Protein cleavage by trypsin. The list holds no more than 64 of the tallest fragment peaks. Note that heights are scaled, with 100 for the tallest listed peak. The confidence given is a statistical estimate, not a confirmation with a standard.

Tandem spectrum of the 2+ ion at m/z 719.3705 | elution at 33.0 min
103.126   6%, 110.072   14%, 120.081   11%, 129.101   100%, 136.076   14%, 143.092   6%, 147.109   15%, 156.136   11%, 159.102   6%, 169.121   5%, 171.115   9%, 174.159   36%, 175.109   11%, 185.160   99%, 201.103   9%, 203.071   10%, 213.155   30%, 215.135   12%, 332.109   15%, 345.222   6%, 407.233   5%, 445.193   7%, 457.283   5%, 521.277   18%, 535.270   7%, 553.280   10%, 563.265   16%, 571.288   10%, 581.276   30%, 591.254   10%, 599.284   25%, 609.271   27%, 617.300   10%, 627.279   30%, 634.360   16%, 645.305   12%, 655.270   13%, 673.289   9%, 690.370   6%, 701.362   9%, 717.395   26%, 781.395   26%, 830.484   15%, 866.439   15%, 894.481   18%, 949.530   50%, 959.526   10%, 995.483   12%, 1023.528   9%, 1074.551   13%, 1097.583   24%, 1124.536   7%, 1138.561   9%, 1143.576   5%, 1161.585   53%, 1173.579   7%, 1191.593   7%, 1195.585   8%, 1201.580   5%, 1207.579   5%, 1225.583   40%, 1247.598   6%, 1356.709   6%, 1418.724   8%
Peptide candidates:
#1 LVSDEIM[+15.9949]INM[+15.9949]IK - 90%
Modified residues: oxidation on M7 and oxidation on M10; Matched intensity: 24%; Backbone bonds with an ion: 8 of 11; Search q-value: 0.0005; Observed mass: 1436.726 Da; Order not shown by the fragments: L1-V2, M10-K12
Identified fragments:
407.23 y3
521.28 y4
634.36 y5
717.40 y6-64
781.40 y6
830.48 y7-64
894.48 y7
959.53 y8-64
1023.53 y8
1074.55 y9-64
1138.56 y9
1161.59 y10-64
1207.58 y10-18
1225.58 y10